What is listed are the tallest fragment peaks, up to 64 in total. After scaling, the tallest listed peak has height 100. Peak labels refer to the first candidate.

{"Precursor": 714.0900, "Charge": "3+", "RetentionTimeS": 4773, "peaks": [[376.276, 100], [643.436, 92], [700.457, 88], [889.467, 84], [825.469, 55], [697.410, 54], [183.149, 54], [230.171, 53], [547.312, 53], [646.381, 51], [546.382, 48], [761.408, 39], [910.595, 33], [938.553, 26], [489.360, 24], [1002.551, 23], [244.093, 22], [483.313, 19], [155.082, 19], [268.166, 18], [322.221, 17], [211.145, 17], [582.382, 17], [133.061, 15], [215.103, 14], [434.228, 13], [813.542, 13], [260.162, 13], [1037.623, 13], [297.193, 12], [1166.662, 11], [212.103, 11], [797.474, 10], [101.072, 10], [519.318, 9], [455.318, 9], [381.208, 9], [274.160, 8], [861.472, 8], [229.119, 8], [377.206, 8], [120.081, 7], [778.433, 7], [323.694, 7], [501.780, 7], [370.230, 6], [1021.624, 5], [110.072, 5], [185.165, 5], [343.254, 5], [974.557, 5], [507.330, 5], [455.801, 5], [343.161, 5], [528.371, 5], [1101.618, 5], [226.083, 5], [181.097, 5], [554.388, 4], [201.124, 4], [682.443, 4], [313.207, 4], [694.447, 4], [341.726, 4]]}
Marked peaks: 376.276: y1, 643.436: y4, 700.457: y5, 889.467: b6, 825.469: b6-CH4SO, 697.410: b5-CH4SO, 183.149: int PL-CO, 230.171: cleaved tag, 547.312: b3, 646.381: b4, 546.382: y3, 761.408: b5, 910.595: y7, 938.553: b7-CH4SO, 489.360: y2, 1002.551: b7, 244.093: int DQ, 483.313: b3-CH4SO, 155.082: int GP, 268.166: int PLG, 322.221: y4²⁺, 211.145: int PL, 582.382: b4-CH4SO, 215.103: int VD, 434.228: b2, 813.542: y6, 1037.623: b8-CH4SO, 1166.662: b9-CH4SO, 212.103: int GPG, 797.474: y13²⁺, 101.072: imm Q, 519.318: a3, 861.472: a6, 229.119: int VE, 377.206: b1, 370.230: b2-CH4SO, 1021.624: y8-H2O, 974.557: a7, 455.801: y7²⁺, 343.161: int VDQ, 528.371: y3-H2O, 1101.618: b8, 201.124: int VE-CO
Proposed sequence: [+229.1629]-M[+15.9949]GLVDQLVEPLGPGIK[+229.1629] [confident, 99%]
Elemental formula: C91[13C]8H168N20[15N]2O27S
Monoisotopic mass: 2139.2379 Da
Precursor mass error: +4.8 ppm
Explained intensity: 89%
Bonds covered: 15 of 15
Source protein: Trifunctional enzyme subunit alpha, mitochondrial (Hadha, Q8BMS1)
Protein positions: 215-230

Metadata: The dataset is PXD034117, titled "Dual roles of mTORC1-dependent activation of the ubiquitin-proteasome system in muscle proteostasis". Sample species: Mus musculus. Conditions of this sample: material: skeletal muscle. Peptides were produced with trypsin as the protease. Note that the instrument was Q Exactive HF.